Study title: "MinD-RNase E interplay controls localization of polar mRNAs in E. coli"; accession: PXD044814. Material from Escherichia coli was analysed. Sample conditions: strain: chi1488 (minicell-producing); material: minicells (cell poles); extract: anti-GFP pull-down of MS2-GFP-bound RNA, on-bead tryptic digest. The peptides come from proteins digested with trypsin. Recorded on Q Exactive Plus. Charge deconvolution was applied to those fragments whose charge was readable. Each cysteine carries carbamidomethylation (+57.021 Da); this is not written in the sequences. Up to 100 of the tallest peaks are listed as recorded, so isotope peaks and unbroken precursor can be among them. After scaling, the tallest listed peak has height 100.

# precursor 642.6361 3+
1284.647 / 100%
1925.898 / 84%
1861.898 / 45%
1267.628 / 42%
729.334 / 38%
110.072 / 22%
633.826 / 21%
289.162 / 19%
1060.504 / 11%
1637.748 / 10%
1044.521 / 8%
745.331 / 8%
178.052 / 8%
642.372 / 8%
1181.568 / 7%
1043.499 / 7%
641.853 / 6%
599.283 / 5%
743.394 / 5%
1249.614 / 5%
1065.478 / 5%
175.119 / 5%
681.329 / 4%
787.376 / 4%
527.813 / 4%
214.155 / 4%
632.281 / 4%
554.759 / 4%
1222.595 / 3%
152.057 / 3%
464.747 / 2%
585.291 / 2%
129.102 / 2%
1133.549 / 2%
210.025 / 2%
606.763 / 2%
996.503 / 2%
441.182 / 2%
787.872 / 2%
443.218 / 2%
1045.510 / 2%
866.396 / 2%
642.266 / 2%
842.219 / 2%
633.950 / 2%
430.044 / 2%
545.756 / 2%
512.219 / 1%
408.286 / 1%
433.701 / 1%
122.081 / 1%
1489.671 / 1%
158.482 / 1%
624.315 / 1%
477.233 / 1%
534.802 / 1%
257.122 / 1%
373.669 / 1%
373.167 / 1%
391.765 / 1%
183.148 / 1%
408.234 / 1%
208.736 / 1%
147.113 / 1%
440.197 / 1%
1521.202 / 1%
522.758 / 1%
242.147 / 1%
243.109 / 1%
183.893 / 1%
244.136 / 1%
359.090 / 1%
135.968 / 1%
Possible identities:
1. RM(+15.99)EAINESLHPPMDNR (confidence 90%)
Modified residues: oxidation on M2; Formula: C78H128N26O27S2; Error: -1.0 ppm; Bonds covered: 5 of 15; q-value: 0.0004; From protein: Arabinose operon regulatory protein (araC, P0A9E1); Residues: 163-178; Taxon: Escherichia coli
Assignments: Imm-H 110.072, y1 175.119, y2 289.162, y7++ 433.701, PPMD internal 441.182, b10++ 599.283, y5 632.281, y6 729.334, y7 866.396, b9-CH4SO 996.503, b9 1060.504, b14 1637.748, prec 1925.898